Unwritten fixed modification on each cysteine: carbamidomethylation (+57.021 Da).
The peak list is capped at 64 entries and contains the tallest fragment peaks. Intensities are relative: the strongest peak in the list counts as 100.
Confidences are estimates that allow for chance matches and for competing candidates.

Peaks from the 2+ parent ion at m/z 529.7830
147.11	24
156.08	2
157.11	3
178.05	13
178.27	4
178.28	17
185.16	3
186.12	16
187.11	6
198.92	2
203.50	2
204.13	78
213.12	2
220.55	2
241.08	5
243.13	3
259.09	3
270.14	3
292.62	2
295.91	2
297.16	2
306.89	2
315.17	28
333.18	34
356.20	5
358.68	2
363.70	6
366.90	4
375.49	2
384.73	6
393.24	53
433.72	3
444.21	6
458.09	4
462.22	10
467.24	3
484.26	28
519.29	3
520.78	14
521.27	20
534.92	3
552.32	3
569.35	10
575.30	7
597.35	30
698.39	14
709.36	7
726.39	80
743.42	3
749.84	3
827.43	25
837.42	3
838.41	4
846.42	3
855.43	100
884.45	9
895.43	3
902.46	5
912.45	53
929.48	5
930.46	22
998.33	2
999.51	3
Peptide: RQAQLEEGK, probability 0.99
Modified residues: none | Chemical formula: C43H75N15O16 | Theoretical neutral mass: 1057.5516 Da | Explained intensity: 78% | Cleavages seen: 7 of 8 | Cleavage: one end was not made by the enzyme | Order not shown by the fragments: Q2-A3
Peak identities:
y1: 147.11
y2-H2O: 186.12
y2-NH3: 187.11
y2: 204.13
int EE-H2O: 241.08
int LE: 243.13
int EE: 259.09
y3-H2O: 315.17
y3: 333.18
b3: 356.20
b6++: 363.70
y4-H2O: 444.21
y4: 462.22
b4-NH3: 467.24
b4: 484.26
precursor-H2O++: 520.78
precursor-NH3++: 521.27
a5: 569.35
y5: 575.30
b5: 597.35
a6: 698.39
b6-NH3: 709.36
b6: 726.39
a7: 827.43
b7-H2O: 837.42
b7-NH3: 838.41
b7: 855.43
y8-H2O: 884.45
b8-NH3: 895.43
y8: 902.46
b8: 912.45

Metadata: The study covers Homo sapiens and Mus musculus. Sample details: genotype: JMJD5 catalytically dead mutant. The peptides come from proteins digested with trypsin. MS instrument: Orbitrap Fusion Lumos | fragmentation: HCD.